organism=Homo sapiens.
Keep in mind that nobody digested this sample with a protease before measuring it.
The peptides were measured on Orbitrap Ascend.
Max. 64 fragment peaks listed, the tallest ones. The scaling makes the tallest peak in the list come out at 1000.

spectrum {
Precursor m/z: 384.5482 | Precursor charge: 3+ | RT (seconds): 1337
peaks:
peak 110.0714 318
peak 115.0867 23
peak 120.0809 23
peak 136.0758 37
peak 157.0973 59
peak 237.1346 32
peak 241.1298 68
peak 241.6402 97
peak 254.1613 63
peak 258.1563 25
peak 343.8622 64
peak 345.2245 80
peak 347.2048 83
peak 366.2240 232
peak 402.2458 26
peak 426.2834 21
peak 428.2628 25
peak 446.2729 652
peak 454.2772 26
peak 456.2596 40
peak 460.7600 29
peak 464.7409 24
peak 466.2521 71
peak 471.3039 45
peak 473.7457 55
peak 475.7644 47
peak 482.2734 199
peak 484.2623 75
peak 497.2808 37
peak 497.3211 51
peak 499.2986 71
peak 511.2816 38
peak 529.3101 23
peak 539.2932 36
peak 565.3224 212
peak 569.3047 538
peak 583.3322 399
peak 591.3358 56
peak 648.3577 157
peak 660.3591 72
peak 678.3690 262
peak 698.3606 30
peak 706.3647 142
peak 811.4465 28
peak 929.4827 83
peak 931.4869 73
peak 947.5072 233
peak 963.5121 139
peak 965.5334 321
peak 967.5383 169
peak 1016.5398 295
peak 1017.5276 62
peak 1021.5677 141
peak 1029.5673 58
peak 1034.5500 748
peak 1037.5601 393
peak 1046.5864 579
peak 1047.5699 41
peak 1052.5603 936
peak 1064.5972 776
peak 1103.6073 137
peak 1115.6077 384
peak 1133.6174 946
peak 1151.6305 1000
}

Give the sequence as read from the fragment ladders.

Converting the precursor at m/z 384.5482 (3+) to neutral mass gives 1150.623 Da.

y ions read from the C-terminal end; the starting point is water plus a proton (19.018):
y? 345.2245: +326.2067 = a gap of unknown composition
y? 446.2729: +101.0484 = T
y? 583.3322: +137.0593 = H
y? 698.3606: +115.0284 = D
y? 811.4465: +113.0859 = L/I
y? 967.5383: +156.0918 = R
y? 1064.5972: +97.0589 = P
End of the y ladder to MH+: 87.03 = S

The b ions, taken from the N-terminus, build up from a proton (1.007):
b? 454.2772: +453.2699 = a gap of unknown composition
b? 569.3047: +115.0275 = D
b? 706.3647: +137.0600 = H
b? 963.5121: +257.1474 = a mass that would fit E + K, or R + T
b? 1034.5500: +71.0379 = A
Spacing between the final b ion and MH+ minus water: 99.07 = V

Between the cleavages of b 963.5121 and y 345.2245, by the precursor mass: 156.10 = R

The matching sequence is SPRLDHTRAV, which has a calculated mass of 1150.621 Da. The ladders do not distinguish L from I.

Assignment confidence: 99%
Peak identities: 110.0714 is imm(H), 157.0973 is a2, 254.1613 is PR internal, 258.1563 is TR internal, 345.2245 is y3, 426.2834 is a4, 428.2628 is y4-H2O, 446.2729 is y4, 454.2772 is b4, 466.2521 is HTRA internal, 473.7457 is b8-NH3 2+, 475.7644 is y8-NH3 2+, 482.2734 is PRLD internal, 565.3224 is y5-H2O, 569.3047 is b5, 583.3322 is y5, 678.3690 is a6, 698.3606 is y6, 706.3647 is b6, 811.4465 is y7, 963.5121 is b8, 967.5383 is y8, 1016.5398 is b9-H2O, 1017.5276 is b9-NH3, 1034.5500 is b9, 1046.5864 is y9-H2O, 1047.5699 is y9-NH3, 1064.5972 is y9, 1151.6305 is precursor